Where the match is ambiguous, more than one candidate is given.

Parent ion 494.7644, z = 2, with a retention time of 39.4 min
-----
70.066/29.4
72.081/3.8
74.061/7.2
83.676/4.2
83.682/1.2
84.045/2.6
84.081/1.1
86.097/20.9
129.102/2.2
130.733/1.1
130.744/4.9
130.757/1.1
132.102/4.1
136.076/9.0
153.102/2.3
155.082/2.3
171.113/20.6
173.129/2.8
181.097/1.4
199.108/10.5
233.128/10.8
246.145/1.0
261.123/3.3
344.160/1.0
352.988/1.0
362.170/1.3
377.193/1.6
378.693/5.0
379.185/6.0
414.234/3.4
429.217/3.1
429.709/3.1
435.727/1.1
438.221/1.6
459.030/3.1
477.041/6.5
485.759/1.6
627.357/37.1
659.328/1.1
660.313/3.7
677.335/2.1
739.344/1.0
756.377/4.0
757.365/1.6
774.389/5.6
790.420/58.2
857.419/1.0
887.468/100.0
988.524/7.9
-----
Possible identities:
- TPYGRPANI, 99%
Modified residues: none
Elemental formula: C44H69N13O13
Calculated mass: 987.5138 Da
Error: +0.5 ppm
Bond coverage: 6 of 8
From protein: C-myc promoter-binding protein (DENND4A, Q7Z401)
Species: Homo sapiens
Observed mass: 987.514 Da
Order not fixed by the main ion series: G4-R5, P6-A7
Marked peaks:
immonium P 70.066
a1+ 74.061
immonium L/I 86.097
y1+ 132.102
immonium Y 136.076
a2+ 171.113
b2-H2O+ 181.097
b2+ 199.108
internal-PY-CO 233.128
y2+ 246.145
internal-PY 261.123
b3-H2O+ 344.160
b3+ 362.170
internal-YGR 377.193
y4+ 414.234
b8++ 429.217
y8-NH3++ 435.727
precursor-H2O++ 485.759
y6+ 627.357
y7+ 790.420
b8+ 857.419
y8+ 887.468
precursor+ 988.524

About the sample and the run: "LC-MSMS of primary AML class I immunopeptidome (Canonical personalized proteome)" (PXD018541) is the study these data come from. Organism of origin: Homo sapiens. Conditions of this sample: material: leukemic blasts; clinical group: acute myeloid leukemia; extract: MHC class I peptides. Which protease was used? None; the peptides were measured undigested. What were the spectra measured on? Q Exactive HF.